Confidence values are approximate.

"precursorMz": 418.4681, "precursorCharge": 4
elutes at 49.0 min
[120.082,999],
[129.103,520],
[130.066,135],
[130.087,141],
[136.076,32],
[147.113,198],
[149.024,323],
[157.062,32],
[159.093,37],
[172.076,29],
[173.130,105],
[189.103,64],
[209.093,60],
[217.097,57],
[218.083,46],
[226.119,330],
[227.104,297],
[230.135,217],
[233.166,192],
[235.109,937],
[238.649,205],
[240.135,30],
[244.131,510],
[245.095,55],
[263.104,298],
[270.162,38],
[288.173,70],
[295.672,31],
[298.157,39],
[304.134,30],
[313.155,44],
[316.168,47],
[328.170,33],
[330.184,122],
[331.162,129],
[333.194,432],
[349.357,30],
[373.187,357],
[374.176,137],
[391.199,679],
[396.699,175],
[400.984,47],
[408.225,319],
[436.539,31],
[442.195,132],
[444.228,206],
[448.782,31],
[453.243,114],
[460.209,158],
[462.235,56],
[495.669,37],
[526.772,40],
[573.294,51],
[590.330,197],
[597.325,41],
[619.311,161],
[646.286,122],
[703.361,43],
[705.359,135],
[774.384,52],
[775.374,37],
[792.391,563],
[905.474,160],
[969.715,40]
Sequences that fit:
- KDFIN[+0.9840]FISDKEWK [99%]
Modifications: deamidation on N5
Chemical formula: C79H115N17O23
Intensity explained: 72%
Cleavages seen: 10 of 12
Order not fixed by the main ion series: K1-D2, I4-N5
Assigned peaks:
120.082	immonium F
129.103	y1-H2O
130.087	y1-NH3
147.113	y1
159.093	immonium W
226.119	b2-H2O
227.104	b2-NH3
235.109	int DF-CO
244.131	b2
263.104	int DF
295.672	y4²⁺
316.168	y2-NH3
331.162	int SDK
333.194	y2
373.187	b3-H2O
374.176	b3-NH3
391.199	b3
396.699	y6²⁺
444.228	y3-H2O
453.243	y7²⁺
462.235	y3
526.772	y8²⁺
590.330	y4
619.311	b5
705.359	y5
774.384	y6-H2O
775.374	y6-NH3
792.391	y6
905.474	y7

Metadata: The sample was prepared from Homo sapiens. Peptides were produced with trypsin as the protease. Fragmentation | HCD.